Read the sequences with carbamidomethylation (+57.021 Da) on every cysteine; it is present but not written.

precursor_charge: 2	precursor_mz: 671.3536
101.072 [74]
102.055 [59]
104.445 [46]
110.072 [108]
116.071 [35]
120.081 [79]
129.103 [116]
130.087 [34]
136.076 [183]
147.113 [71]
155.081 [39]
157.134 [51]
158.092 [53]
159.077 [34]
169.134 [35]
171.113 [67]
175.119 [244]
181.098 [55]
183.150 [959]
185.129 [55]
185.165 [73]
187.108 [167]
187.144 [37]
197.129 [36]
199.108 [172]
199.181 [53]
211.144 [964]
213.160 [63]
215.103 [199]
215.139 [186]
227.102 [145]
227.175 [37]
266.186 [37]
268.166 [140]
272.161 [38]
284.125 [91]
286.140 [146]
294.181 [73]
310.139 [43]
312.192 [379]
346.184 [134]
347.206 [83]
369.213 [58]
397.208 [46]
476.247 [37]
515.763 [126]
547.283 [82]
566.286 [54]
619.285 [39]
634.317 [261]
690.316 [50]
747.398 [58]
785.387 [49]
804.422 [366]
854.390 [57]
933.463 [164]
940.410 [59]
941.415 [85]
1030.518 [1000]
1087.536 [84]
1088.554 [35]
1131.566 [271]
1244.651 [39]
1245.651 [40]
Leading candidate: PLTPEGISAETAR (0.99)
Mods: none
Calculated monoisotopic mass: 1340.6936 Da
Explained intensity: 71%
Source protein: Glutamate--cysteine ligase (gshA, Q7WES2)
Location: 332-344
Organism: Bordetella bronchiseptica
Measured neutral mass: 1340.693 Da
Stretches of unproven order: T11-A12
Fragment assignments:
- y10, 1030.518
- b2, 211.144
- a2, 183.150
- b3, 312.192
- y8, 804.422
- y11, 1131.566
- y6, 634.317
- y1, 175.119
- internal-LT, 215.139
- internal-TP, 199.108
- y9, 933.463
- internal-PE, 227.102
- y10(2+), 515.763
- internal-PEG, 284.125
- y3, 347.206
- y5, 547.283
- b3-H2O, 294.181
- internal-GI, 171.113
- imm(E), 102.055
- y7, 747.398
- internal-TP-H2O, 181.098
- y11(2+), 566.286
- y1-NH3, 158.092
- internal-PEGI, 397.208
- y12 M+1, 1245.651
- y12, 1244.651
- internal-ISA, 272.161
- y4, 476.247
- internal-LT-CO, 187.144
- internal-LT-H2O, 197.129
- internal-SA, 159.077

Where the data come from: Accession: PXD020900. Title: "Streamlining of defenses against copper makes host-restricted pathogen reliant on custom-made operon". The sample was sourced from Bordetella bronchiseptica. Recorded for this sample: material: cells; medium: Stainer-Scholte medium. Cleavage enzyme: trypsin. Data acquired on Q Exactive.